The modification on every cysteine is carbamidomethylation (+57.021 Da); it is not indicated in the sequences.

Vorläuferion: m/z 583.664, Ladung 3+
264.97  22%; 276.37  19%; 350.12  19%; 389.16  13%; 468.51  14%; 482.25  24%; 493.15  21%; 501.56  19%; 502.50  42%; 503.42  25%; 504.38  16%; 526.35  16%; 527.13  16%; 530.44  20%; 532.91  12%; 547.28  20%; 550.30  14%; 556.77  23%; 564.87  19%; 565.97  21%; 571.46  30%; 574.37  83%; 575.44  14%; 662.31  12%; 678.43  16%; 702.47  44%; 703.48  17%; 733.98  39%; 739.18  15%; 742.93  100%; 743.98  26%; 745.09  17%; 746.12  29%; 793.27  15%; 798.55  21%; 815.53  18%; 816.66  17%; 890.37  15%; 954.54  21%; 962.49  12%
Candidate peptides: {"YTEVKPALTNMVLAAK": 0.90}
Calculated mass: 1747.9542 Da
Bonds covered: 5 of 15
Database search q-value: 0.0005
Observed mass: 1747.970 Da
Residues whose order the peaks leave open: Y1-T2, P6-T9, N10-K16
Peak annotations:
y11(2+): 564.87
y13(2+): 678.43
y14(2+): 742.93
b2: 264.97
b4: 493.15
b9(2+): 502.50
y14-18(2+): 733.98
b10-18(2+): 550.30

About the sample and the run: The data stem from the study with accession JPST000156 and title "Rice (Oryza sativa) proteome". Origin (species): Oryza sativa. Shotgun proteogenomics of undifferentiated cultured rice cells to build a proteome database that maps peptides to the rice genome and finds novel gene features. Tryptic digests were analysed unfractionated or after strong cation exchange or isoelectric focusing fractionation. Experimental condition: material: undifferentiated cultured cells; extract: tryptic digest; fraction: IEF fraction 5. Digestion: trypsin. Which instrument? LTQ Orbitrap. Fragments were measured at unit resolution, so match them within 0.5 m/z.